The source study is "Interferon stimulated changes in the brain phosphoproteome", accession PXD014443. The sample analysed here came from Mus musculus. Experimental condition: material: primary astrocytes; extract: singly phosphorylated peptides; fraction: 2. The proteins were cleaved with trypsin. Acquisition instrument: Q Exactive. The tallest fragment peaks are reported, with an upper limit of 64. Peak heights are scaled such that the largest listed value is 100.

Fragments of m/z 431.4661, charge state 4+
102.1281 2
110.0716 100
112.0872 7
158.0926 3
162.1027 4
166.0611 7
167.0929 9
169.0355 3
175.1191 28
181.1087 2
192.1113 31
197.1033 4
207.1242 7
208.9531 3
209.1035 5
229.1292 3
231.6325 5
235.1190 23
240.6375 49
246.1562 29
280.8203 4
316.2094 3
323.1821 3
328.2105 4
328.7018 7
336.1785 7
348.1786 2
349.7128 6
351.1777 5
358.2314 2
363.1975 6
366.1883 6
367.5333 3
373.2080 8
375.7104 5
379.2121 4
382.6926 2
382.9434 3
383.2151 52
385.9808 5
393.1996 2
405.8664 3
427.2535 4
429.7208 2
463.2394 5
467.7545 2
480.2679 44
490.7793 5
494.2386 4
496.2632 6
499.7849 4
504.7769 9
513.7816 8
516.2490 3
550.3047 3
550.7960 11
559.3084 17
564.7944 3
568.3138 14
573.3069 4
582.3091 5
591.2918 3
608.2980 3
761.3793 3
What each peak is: 110.0716 = imm. H; 383.2151 = y3; 240.6375 = y4 2+; 480.2679 = y4; 192.1113 = y3 2+; 246.1562 = y2; 175.1191 = y1; 235.1190 = internal HP; 504.7769 = b9-H3PO4 2+; 207.1242 = internal HP-CO; 112.0872 = imm. R-NH3; 349.7128 = b5 2+; 366.1883 = y3-NH3; 209.1035 = internal HA; 463.2394 = y4-NH3; 427.2535 = b3-H2O; 573.3069 = b10-H3PO4 2+; 761.3793 = y7; 229.1292 = y2-NH3; 158.0926 = y1-NH3; 516.2490 = b8-H2O 2+; 429.7208 = y8 2+; 358.2314 = b2; 181.1087 = internal HA-CO
Peptide: (itraq4)-GRSPRS(ph)PSGHPHAR
Probability: 60%
Not ruled out: (itraq4)-GRS(ph)PRSPSGHPHAR [40%]
The site of the modification is ambiguous.
Precursor neutral mass: 1721.835 Da